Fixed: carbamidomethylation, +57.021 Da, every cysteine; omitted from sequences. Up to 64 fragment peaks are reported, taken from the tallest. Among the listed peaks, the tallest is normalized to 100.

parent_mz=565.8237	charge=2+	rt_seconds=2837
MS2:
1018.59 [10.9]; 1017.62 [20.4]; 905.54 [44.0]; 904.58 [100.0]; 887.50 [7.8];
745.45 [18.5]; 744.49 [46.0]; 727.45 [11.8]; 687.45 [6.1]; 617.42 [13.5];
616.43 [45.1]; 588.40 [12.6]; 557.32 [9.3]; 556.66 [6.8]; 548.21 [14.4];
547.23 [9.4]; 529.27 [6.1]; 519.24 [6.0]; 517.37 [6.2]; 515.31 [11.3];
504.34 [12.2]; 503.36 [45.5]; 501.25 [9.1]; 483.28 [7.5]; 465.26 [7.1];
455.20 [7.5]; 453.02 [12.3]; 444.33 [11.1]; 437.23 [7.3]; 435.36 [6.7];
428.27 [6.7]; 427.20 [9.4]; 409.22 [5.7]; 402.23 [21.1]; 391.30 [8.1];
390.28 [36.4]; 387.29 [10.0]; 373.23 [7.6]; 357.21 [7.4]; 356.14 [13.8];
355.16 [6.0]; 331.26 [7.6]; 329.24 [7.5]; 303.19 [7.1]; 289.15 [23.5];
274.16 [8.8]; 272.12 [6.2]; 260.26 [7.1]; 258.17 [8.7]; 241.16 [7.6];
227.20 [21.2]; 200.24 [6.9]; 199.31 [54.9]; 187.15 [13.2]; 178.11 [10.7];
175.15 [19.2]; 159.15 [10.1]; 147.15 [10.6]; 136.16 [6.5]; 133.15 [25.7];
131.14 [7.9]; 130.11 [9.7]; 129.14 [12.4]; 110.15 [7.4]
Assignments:
y1: 175.15
y2: 303.19
y3: 390.28
y4: 503.36
y5: 616.43
y6: 744.49
y7: 904.58
y7 2+: 453.02
y8: 1017.62
b2: 227.20
b3: 387.29
b4: 515.31
y3-NH3: 373.23
y6-NH3: 727.45
y7-NH3: 887.50
a2: 199.31
y3 isotope: 391.30
y4 isotope: 504.34
y5 isotope: 617.42
y6 isotope: 745.45
y7 isotope: 905.54
y8 isotope: 1018.59
Possible sequences:
* ILCQLLSQR: confident
Precursor error: +4.5 ppm
Explained intensity: 58%
Backbone bonds with an ion: 8 of 8
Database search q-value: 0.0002
Source protein: Uncharacterized protein (Tb04.1H19.1160, Q584C9)
Observed mass: 1129.633 Da

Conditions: Source species: Trypanosoma brucei. Sample conditions: strain: procyclic form 29-13; material: mitochondrial extract; extract: streptavidin pulldown of biotinylated proteins; genotype: RESC6-TurboID, RESC14 RNAi. Cleaved with trypsin. Spectra from Orbitrap Fusion Lumos, fragmentation method HCD. Fragments were measured at unit resolution, so match them within 0.5 m/z.